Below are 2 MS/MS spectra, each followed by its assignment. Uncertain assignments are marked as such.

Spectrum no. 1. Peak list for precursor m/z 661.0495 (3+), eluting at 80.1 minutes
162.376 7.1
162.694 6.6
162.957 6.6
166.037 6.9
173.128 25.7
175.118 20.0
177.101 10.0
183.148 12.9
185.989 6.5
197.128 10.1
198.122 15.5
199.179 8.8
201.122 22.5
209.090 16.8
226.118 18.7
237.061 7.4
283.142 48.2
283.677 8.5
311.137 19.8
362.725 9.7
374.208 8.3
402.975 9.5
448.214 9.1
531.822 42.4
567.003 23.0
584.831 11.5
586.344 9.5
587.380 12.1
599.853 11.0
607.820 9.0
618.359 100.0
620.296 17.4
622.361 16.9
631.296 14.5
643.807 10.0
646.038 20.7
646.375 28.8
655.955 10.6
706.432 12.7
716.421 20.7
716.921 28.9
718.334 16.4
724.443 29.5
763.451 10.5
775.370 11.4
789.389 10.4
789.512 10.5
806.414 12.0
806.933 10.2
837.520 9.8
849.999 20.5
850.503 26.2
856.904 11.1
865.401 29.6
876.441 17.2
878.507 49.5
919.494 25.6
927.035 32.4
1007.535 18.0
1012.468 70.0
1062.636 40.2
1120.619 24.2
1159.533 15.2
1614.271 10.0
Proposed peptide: [Carbamidomethyl]-APGPGLAQGLPQLHSLVLR
Estimated confidence: 0.75
Other possibilities: something else [0.25]
Measured neutral mass: 1980.127 Da
Peak assignments:
m/z 175.118: y1
m/z 198.122: a2
m/z 226.118: b2
m/z 283.142: b3
m/z 362.725: y6^2+
m/z 531.822: y9^2+
m/z 567.003: y16^3+
m/z 587.380: y5
m/z 618.359: y18^3+
m/z 706.432: y6-H2O
m/z 716.421: y13^2+
m/z 716.921: y13^2+ 13C
m/z 724.443: y6
m/z 789.389: b9-NH3
m/z 806.414: b9
m/z 837.520: y7
m/z 849.999: y16^2+
m/z 850.503: y16^2+ 13C
m/z 878.507: y17^2+
m/z 919.494: b10
m/z 927.035: y18^2+
m/z 1062.636: y9

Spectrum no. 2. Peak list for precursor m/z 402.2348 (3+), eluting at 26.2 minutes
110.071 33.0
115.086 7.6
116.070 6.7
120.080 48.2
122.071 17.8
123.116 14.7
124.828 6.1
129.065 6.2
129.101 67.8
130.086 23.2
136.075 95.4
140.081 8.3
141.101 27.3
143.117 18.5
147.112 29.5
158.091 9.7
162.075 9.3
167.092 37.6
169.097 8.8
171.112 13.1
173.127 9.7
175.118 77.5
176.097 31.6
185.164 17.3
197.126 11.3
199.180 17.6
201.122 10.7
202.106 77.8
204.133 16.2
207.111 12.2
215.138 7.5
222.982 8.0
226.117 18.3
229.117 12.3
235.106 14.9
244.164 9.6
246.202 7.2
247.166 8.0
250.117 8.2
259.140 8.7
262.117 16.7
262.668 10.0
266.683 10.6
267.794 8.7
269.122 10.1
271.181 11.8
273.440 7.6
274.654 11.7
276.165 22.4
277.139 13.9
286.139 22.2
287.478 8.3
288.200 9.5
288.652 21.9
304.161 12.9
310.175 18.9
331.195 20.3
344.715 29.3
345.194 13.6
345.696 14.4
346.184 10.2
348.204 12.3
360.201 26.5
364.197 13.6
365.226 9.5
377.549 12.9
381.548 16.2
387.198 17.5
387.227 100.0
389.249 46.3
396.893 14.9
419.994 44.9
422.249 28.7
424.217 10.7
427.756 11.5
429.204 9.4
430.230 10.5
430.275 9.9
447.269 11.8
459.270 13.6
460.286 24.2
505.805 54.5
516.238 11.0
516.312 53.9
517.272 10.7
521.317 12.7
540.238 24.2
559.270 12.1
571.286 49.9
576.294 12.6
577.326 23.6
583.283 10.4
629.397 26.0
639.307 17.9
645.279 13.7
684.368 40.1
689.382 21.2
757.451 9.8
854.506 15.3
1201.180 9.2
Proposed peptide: [Carbamidomethyl]-HRPQLLVER
Estimated confidence: 0.60
Other possibilities: H[Carbamidomethyl]RPQLLVER [0.30]
The fragments leave the site open.
Source protein: Glutamine--tRNA ligase (QARS1, P47897)
Protein's organism: Homo sapiens
Measured neutral mass: 1203.683 Da
Peak assignments, taking the likeliest candidate:
m/z 110.071: imm. H
m/z 158.091: y1-NH3
m/z 167.092: a1
m/z 175.118: y1
m/z 176.097: b2^2+
m/z 288.652: b4^2+
m/z 304.161: y2
m/z 345.194: b5^2+
m/z 427.756: y7^2+
m/z 430.230: b3-H2O
m/z 505.805: y8^2+
m/z 516.312: y4
m/z 559.270: b4-NH3
m/z 576.294: b4
m/z 629.397: y5
m/z 689.382: b5
m/z 757.451: y6
m/z 854.506: y7

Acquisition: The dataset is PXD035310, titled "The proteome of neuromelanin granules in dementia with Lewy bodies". Organism(s): Homo sapiens. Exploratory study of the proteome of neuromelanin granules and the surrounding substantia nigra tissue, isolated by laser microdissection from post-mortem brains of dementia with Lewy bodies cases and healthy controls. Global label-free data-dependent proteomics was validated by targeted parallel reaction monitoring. Digested with trypsin. Fragment spectra were generated by HCD and measured on Orbitrap Fusion Lumos.